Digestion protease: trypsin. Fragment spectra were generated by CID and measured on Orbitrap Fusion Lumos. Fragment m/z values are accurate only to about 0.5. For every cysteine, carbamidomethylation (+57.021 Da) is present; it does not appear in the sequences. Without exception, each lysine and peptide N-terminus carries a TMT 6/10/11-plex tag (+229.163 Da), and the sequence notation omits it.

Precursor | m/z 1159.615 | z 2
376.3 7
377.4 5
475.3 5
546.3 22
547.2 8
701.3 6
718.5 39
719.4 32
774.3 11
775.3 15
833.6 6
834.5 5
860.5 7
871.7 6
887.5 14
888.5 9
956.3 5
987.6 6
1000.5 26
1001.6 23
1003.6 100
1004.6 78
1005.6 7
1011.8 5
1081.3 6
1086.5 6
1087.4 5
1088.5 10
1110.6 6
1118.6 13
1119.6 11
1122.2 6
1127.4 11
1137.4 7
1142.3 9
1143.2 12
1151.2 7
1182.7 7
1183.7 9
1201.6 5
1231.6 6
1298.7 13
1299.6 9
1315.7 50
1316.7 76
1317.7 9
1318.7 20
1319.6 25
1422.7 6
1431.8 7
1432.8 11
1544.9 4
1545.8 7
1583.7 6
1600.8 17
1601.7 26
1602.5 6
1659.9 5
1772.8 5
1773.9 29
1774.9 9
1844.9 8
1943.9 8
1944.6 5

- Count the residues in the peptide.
  It has 17 residues.

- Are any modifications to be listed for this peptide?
  No, none.

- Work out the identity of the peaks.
  y1 +K = 376.3; y2 +V = 475.3; y4 +NE = 718.5; y5 +D = 833.6; y7 +GL = 1003.6; y8 +D = 1118.6; y9 +L = 1231.6; y10 +S = 1318.7; y11 +L = 1431.8; y12 +L = 1544.9; y14 +NN = 1772.8; b3 +NSD = 546.3; b5 +NN = 774.3; b6 +L = 887.5; b7 +L = 1000.5; b10 +SLD = 1315.7; b13 +GLD = 1600.8; b9-H2O = 1182.7; b9-NH3 = 1183.7; b10-NH3 = 1298.7; b13-NH3 = 1583.7; b3 isotope = 547.2; b6 isotope = 888.5; y7 isotope = 1004.6; y8 isotope = 1119.6; b10-NH3 isotope = 1299.6

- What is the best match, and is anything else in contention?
  NSDNNLLSLDGLDNEVK [99%]

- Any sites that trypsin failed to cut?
  Missed sites: 0.

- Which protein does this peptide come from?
  Trafficking protein particle complex subunit 8 (TRAPPC8, Q9Y2L5), residues 272 to 288.

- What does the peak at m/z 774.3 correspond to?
  m/z 774.3: b5, the first 5 residues (NSDNN), charge 1+.